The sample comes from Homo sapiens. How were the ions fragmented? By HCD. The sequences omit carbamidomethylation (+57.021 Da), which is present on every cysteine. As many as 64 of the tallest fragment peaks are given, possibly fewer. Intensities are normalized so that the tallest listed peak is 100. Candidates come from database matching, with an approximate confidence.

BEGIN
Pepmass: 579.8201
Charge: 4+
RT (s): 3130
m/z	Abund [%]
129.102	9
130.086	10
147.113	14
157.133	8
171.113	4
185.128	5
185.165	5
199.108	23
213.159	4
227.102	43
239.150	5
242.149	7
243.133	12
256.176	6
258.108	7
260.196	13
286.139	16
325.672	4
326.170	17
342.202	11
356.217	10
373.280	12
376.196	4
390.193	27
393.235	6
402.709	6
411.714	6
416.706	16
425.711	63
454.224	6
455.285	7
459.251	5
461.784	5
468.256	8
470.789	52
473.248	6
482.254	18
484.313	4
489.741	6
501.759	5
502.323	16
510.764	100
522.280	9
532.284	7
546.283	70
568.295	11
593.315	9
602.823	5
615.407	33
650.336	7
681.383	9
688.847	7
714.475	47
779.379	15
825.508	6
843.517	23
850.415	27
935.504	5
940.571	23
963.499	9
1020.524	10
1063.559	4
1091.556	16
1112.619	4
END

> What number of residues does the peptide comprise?
Peptide length = 22 residues.

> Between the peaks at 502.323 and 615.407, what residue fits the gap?
The residue matching the gap of 113.084 is leucine or isoleucine (L/I), residue mass 113.084.

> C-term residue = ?
Lysine, written K.

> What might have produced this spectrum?
VRHEAGEALGAIGDPEVLEILK
ID confidence: 0.99

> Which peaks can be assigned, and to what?
510.764 b10^2 | 546.283 b11^2 | 425.711 b8^2 | 470.789 y8^2 | 714.475 y6 | 227.102 int. PE | 615.407 y5 | 390.193 b7^2 | 850.415 b8 | 199.108 int. PE-CO | 940.571 y8 | 843.517 y7 | 482.254 b9^2 | 326.170 int. PEV | 502.323 y4 | 1091.556 b11 | 416.706 b8-H2O^2 | 286.139 int. IGD | 779.379 b7 | 147.113 y1 | 260.196 y2 | 243.133 int. LE | 373.280 y3 | 342.202 int. EVL | 568.295 int. PEVLE | 356.217 int. LEI | 130.086 y1-NH3 | 1020.524 b10 | 593.315 b5 | 522.280 b4 | 963.499 b9 | 681.383 int. PEVLEI | 129.102 y1-H2O | 157.133 int. AL-CO | 242.149 int. ALG | 650.336 b6 | 455.285 int. VLEI | 688.847 b14^2 | 258.108 int. EAG | 473.248 b9-H2O^2 | 256.176 b2 | 825.508 y7-H2O | 393.235 b3 | 501.759 b10-H2O^2 | 239.150 b2-NH3 | 185.128 int. AL | 461.784 y8-H2O^2 | 185.165 int. VL-CO | 935.504 a9 | 602.823 b12^2 | 325.672 b6^2 | 1112.619 y10 | 213.159 int. VL | 171.113 int. LG | 1063.559 a11 | 484.313 y4-H2O

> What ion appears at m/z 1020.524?
The annotation at m/z 1020.524 is b10, which stands for the first 10 residues (VRHEAGEALG), charge 1+.

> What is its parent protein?
Deoxyhypusine hydroxylase (DOHH, Q9BU89), residues 87 to 108.